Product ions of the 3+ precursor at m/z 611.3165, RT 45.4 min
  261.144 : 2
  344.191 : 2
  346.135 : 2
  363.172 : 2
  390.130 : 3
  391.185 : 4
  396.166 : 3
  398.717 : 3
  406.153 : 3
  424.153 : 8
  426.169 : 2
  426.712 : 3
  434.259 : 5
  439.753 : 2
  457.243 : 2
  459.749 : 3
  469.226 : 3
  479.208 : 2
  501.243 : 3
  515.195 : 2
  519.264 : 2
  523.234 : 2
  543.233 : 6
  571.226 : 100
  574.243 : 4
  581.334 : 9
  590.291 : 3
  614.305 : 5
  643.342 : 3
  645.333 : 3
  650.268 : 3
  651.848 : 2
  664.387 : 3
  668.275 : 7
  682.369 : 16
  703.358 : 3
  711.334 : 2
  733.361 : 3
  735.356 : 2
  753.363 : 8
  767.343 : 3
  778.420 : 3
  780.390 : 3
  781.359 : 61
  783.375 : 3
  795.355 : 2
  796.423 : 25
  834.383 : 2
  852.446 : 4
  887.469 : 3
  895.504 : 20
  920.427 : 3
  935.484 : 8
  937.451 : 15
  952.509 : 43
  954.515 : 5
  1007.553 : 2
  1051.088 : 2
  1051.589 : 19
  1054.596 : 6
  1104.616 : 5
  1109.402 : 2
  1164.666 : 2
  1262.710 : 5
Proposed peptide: HNGDFPIVGVNTFLSSK
ID confidence: 0.99
Chemical formula: C83H126N22O25
Calculated monoisotopic mass: 1830.9264 Da
Mass error: +0.7 ppm
Explained intensity: 76%
Bond coverage: 10 of 16
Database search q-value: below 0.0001
Source protein: Fused isobutyryl-CoA mutase (icmF, A0A1J7CIH4)
Protein positions: 1046-1062
Protein's organism: Flavobacterium johnsoniae
Measured neutral mass: 1830.928 Da
Stretches of unproven order: H1-D4, L14-K17
Ion assignments: {"b7++": 391.19, "y7++": 398.72, "b4-H2O": 406.15, "b4": 424.15, "y4": 434.26, "b9++": 469.23, "a5": 543.23, "b5": 571.23, "y5": 581.33, "b6-H2O": 650.27, "b6": 668.28, "y6": 682.37, "a7": 753.36, "y7-H2O": 778.42, "b7": 781.36, "y7": 796.42, "y8": 895.50, "b9-NH3": 920.43, "y9-NH3": 935.48, "b9": 937.45, "y9": 952.51, "y10": 1051.59, "y11": 1164.67}

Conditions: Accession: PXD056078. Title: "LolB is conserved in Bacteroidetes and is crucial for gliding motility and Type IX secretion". This sample is of Flavobacterium johnsoniae origin. The digestion used trypsin. These spectra were measured on timsTOF Pro.